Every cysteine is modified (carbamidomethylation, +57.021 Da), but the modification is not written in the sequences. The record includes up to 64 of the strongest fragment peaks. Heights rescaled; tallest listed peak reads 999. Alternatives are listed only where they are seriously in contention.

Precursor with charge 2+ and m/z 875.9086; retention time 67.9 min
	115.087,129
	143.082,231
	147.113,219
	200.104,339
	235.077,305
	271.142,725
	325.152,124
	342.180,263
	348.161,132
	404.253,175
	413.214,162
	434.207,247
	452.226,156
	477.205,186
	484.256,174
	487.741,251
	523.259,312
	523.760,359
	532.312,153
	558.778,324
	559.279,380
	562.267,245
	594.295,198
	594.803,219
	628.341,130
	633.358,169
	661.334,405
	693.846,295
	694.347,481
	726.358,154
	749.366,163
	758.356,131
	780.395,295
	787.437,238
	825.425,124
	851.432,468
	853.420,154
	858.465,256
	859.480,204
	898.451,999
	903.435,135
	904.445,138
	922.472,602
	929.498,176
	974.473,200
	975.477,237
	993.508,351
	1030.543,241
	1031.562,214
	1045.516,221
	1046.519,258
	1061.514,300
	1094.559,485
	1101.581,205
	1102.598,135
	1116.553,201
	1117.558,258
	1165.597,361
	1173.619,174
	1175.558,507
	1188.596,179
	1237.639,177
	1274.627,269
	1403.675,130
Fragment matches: 898.451 y8; 1061.514 y9 +Y; 1175.558 y10 +N; 1274.627 y11 +V; 1403.675 y12 +E; 235.077 b2 +SM[+15.9949]; 348.161 b3 +L; 477.205 b4 +E
ID: SM[+15.9949]LEVNYPMEN[-17.0265]GIVR (outside chance)
Precursor neutral mass: 1749.803 Da

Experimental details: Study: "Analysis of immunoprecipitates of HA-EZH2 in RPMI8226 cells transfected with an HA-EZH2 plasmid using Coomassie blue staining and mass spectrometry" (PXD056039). The sample is from Homo sapiens. Recorded for this sample: strain: RPMI8226; material: myeloma cell line immunoprecipitate; genotype: transfected with HA-EZH2 plasmid; treatment: anti-HA immunoprecipitation (bait HA-EZH2); extract: anti-HA immunoprecipitate, SDS-PAGE gel band, trypsin digest. The sample was digested using trypsin. Run on LTQ Orbitrap, fragmented with HCD.